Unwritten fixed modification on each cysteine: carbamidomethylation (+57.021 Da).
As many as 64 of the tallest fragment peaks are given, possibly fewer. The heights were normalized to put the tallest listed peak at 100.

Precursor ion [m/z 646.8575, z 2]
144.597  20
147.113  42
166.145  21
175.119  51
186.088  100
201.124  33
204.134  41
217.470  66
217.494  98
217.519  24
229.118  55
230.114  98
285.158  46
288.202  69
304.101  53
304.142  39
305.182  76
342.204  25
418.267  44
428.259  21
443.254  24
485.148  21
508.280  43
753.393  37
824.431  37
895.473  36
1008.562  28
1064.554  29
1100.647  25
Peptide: GQVLAAAHELQR
Confidence: confident, 99%
Modified residues: none
Chemical formula: C55H93N19O17
Error: +0.6 ppm
Bonds covered: 6 of 11
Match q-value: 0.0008
Order not fixed by the main ion series: G1-Q2, A7-Q11
Fragment ions:
- y1, 175.12
- b2, 186.09
- b3, 285.16
- y6, 753.39
- y7, 824.43
- y8, 895.47
- y9, 1008.56

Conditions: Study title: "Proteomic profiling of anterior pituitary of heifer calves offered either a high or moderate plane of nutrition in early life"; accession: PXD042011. The sample under study is from Bos taurus. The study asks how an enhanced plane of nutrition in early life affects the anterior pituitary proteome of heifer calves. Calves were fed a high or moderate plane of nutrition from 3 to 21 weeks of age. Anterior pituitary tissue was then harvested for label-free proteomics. Sample details: material: anterior pituitary; time: 21 weeks of age. The digest was prepared with trypsin. Instrument: Q Exactive HF, HCD.